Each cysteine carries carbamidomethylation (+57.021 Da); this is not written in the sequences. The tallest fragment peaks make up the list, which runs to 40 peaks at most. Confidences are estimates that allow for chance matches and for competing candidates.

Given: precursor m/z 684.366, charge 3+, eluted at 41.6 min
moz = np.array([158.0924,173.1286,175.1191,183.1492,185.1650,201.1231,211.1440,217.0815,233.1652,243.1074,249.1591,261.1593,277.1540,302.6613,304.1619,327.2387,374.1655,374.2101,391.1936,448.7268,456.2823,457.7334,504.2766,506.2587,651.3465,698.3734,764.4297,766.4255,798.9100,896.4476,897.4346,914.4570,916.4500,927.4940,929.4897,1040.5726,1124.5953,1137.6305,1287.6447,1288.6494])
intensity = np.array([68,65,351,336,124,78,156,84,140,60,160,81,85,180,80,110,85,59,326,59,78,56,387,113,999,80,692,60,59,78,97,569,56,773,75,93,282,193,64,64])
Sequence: KVVENQTDPLYLFLSER [0.99]
Modified residues: none | Explained intensity: 83% | Bond coverage: 11 of 16 | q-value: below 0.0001 | From protein: Spectrin beta chain (EmuJ_000849000, A0A068YF82) | Protein positions: 1119-1135 | Species: Echinococcus multilocularis | Neutral mass: 2050.076 Da | Residues whose order the peaks leave open: K1-V3, N5-D8
Peak annotations:
651.3465	y5+
927.4940	y7+
764.4297	y6+
914.4570	b8+
504.2766	y4+
175.1191	y1+
391.1936	y3+
1124.5953	b10+
1137.6305	y9+
211.1440	b2-NH3+
233.1652	int LF-CO
506.2587	b9++
327.2387	b3+
897.4346	b8-NH3+
1040.5726	y8+
277.1540	b5-NH3++
374.1655	y3-NH3+
217.0815	int TD
261.1593	int LF
304.1619	y2+
456.2823	b4+
896.4476	b8-H2O+
201.1231	int LS
158.0924	y1-NH3+
173.1286	int LS-CO
243.1074	int NQ
448.7268	b8-H2O++
374.2101	int PLY
457.7334	b8++

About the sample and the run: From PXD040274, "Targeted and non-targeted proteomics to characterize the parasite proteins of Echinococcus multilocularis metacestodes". Sample organism: Echinococcus multilocularis. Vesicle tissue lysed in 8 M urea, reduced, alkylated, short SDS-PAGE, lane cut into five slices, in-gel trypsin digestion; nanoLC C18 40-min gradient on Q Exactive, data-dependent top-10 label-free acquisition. Digestion: trypsin. The technique used to fragment the peptides was HCD.